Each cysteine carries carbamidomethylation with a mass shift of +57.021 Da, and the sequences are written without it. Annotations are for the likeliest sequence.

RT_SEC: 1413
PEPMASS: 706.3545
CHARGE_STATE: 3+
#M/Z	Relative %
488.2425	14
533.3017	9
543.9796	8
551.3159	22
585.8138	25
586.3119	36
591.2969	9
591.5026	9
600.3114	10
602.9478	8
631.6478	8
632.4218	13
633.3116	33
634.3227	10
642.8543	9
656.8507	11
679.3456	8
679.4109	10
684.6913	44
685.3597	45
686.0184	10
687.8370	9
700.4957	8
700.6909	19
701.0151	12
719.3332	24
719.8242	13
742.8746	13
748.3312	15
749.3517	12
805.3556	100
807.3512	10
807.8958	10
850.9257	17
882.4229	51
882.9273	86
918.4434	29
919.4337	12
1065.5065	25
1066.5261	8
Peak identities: no assignments
Rank 1: not identified

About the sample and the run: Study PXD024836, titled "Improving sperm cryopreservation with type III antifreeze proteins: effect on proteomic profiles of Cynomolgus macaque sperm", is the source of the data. Experimental condition: organism: Macaca fascicularis; material: sperm. For digestion, trypsin was used. Note that the instrument was timsTOF Pro.